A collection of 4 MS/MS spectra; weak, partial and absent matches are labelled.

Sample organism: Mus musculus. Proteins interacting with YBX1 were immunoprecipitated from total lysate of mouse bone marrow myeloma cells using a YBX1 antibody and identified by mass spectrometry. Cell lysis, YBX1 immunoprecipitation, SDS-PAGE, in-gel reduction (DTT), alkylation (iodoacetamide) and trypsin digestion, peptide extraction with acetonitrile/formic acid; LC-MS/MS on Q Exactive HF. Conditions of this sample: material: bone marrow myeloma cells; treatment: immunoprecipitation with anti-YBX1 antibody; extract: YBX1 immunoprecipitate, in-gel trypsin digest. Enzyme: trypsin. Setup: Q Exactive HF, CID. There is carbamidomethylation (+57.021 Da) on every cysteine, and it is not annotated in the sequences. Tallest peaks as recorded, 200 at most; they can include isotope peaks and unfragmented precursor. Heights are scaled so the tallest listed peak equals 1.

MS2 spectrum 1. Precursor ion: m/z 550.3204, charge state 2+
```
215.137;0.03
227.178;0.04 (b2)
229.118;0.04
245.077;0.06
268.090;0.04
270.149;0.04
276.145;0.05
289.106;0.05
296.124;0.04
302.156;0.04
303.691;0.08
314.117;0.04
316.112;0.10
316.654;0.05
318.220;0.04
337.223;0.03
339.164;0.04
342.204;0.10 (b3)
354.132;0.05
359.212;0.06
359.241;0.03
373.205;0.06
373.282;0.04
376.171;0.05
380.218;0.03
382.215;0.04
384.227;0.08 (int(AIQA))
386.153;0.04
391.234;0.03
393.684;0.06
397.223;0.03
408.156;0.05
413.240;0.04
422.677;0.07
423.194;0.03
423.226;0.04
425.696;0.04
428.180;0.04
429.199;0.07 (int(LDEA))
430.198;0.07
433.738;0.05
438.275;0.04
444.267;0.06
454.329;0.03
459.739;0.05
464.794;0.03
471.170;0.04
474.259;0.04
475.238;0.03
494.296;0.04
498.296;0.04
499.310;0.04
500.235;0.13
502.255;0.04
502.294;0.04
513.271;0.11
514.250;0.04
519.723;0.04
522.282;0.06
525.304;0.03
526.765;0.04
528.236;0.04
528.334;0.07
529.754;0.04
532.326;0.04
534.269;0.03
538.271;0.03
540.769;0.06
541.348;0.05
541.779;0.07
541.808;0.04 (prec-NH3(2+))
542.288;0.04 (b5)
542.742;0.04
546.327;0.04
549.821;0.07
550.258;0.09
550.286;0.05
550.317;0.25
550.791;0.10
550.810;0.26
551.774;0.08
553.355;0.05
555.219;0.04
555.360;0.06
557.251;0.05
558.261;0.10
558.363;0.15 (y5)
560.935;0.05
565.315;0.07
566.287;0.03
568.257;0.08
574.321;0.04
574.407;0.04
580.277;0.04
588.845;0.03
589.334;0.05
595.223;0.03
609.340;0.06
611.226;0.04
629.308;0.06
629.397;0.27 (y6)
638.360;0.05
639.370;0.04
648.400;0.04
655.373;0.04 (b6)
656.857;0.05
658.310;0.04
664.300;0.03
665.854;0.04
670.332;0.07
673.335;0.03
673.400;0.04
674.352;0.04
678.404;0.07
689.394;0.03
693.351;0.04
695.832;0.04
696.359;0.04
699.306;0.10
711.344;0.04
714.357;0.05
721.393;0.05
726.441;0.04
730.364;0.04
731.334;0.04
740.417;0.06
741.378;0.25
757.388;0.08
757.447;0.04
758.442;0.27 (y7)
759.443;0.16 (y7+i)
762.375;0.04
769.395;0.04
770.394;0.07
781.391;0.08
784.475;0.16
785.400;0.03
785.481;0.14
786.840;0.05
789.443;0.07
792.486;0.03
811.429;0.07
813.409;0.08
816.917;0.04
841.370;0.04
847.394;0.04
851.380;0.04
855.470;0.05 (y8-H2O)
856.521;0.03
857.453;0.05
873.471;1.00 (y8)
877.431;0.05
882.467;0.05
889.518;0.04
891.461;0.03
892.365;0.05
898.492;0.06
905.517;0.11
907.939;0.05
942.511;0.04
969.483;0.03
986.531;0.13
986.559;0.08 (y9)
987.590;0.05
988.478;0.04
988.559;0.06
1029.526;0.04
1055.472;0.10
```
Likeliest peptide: LLDEAIQAVK
Probability correct: 0.80
Neutral mass: 1098.626 Da

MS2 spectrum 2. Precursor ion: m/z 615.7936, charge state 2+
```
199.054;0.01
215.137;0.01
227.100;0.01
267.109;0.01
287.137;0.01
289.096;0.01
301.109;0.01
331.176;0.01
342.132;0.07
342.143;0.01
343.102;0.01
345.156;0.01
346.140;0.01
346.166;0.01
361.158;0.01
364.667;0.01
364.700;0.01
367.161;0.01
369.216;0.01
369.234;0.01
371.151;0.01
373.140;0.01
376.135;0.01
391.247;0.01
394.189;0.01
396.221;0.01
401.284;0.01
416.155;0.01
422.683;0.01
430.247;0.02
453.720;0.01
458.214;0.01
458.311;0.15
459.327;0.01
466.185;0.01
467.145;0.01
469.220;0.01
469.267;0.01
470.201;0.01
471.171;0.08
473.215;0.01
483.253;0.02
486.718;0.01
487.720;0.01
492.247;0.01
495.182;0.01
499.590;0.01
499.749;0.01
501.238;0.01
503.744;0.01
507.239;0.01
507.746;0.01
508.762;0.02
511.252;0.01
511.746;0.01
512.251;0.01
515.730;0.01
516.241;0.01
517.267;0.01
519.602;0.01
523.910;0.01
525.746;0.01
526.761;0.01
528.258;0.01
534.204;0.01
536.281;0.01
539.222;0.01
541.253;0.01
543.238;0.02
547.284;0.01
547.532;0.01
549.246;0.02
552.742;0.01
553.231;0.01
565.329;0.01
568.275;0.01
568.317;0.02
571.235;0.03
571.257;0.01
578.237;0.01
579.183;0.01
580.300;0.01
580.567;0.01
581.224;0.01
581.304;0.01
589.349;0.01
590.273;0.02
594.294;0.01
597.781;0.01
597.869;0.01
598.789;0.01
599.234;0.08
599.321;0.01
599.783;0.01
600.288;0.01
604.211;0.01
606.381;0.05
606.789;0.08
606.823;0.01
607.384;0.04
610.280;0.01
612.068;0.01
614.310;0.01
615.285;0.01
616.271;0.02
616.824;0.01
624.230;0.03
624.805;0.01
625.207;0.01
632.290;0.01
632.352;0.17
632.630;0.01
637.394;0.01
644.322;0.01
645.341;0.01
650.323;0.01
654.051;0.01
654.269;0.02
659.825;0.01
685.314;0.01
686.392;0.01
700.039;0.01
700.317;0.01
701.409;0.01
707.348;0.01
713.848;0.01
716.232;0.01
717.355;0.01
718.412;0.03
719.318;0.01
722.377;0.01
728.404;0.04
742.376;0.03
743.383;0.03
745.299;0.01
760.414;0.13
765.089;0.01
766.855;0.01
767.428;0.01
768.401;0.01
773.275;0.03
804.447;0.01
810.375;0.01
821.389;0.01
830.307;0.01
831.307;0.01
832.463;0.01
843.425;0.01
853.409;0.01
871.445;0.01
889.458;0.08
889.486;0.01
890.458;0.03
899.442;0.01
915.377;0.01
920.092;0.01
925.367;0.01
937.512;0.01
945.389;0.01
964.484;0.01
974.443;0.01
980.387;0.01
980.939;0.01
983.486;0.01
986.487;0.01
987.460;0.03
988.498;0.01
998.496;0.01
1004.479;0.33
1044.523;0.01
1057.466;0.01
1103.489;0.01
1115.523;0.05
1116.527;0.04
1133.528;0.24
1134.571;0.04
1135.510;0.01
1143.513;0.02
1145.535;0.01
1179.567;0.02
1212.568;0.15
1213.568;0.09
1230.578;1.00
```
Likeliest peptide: unknown
Neutral mass: 1229.573 Da

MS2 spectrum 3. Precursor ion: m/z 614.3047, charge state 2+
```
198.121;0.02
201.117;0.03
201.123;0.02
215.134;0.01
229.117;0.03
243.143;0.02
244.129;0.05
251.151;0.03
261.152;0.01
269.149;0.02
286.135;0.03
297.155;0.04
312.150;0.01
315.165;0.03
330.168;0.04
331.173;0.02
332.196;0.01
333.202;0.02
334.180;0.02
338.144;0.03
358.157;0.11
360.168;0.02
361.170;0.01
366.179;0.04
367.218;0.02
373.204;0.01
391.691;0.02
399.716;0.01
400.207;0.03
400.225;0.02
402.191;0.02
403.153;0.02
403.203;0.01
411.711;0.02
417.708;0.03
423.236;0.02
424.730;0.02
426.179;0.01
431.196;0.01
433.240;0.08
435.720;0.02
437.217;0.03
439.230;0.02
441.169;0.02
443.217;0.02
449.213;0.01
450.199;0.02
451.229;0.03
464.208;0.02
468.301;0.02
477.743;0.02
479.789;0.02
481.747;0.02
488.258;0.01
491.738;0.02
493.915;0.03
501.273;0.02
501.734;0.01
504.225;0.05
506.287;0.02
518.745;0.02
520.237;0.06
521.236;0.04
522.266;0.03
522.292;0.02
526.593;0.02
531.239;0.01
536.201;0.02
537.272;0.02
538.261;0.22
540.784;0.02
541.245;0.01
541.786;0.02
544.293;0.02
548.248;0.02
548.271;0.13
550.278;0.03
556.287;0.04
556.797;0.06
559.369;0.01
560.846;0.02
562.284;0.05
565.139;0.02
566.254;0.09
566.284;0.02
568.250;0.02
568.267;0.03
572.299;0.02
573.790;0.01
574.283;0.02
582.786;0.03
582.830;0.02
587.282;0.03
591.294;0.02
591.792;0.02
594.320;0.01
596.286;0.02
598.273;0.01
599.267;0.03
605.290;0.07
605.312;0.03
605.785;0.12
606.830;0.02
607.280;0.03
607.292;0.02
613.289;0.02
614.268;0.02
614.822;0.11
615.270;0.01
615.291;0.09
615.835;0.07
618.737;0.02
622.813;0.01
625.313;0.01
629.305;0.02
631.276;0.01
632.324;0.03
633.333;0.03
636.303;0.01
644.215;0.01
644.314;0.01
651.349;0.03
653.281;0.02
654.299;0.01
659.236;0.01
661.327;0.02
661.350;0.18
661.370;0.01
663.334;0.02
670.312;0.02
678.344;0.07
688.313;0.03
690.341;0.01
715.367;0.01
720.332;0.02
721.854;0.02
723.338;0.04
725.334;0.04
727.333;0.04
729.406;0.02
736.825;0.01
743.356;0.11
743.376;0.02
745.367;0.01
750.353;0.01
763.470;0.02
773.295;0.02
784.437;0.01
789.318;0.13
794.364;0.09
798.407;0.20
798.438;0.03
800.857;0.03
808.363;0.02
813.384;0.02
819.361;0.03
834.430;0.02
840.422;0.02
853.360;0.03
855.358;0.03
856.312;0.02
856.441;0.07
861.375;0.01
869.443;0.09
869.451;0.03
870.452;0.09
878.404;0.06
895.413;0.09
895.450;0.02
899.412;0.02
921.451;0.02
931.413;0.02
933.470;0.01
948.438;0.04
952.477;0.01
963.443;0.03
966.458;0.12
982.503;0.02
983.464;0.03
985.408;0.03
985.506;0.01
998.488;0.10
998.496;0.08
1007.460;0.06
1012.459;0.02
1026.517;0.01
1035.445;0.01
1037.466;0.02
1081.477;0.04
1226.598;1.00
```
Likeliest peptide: unassigned
Neutral mass: 1226.595 Da

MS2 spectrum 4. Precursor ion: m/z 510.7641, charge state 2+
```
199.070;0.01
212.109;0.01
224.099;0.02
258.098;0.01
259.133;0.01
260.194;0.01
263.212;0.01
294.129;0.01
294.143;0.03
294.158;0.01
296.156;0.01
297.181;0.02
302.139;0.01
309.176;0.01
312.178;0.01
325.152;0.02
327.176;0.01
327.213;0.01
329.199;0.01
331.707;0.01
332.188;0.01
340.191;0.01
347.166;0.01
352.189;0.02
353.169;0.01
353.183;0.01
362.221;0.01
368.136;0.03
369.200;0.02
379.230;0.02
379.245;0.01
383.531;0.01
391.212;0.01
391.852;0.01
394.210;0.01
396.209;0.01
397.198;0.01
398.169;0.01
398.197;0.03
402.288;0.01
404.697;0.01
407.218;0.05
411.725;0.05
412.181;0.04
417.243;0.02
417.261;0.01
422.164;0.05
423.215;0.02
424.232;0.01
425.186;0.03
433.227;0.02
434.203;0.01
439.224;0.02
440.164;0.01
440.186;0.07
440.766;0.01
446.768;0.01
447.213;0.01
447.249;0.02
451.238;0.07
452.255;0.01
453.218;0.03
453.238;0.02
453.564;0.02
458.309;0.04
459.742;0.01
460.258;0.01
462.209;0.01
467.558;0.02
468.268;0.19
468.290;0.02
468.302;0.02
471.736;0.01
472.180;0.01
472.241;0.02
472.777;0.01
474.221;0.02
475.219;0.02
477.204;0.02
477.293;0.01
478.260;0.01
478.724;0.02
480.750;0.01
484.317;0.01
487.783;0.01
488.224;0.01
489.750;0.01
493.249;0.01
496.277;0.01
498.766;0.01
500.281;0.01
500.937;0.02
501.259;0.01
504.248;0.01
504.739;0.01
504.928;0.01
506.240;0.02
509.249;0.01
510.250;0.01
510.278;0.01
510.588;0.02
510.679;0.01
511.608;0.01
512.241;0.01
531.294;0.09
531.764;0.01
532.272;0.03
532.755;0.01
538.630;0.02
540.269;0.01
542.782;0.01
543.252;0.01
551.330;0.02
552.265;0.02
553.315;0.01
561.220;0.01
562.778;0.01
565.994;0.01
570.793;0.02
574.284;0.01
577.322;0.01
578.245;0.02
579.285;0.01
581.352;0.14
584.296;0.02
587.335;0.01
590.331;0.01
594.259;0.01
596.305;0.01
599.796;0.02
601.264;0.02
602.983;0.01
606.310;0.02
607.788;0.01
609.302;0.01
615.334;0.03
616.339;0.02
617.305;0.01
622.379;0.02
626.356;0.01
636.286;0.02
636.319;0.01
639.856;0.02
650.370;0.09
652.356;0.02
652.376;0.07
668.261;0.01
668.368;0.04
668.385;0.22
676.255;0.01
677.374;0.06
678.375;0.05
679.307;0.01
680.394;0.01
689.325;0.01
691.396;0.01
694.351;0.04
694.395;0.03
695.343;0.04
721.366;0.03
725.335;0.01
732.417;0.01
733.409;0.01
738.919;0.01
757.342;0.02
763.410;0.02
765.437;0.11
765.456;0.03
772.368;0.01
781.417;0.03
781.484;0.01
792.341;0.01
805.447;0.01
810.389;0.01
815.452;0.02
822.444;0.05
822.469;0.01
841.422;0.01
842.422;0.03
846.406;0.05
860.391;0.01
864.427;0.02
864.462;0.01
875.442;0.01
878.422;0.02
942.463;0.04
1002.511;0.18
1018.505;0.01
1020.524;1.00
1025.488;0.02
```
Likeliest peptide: no confident match
Neutral mass: 1019.514 Da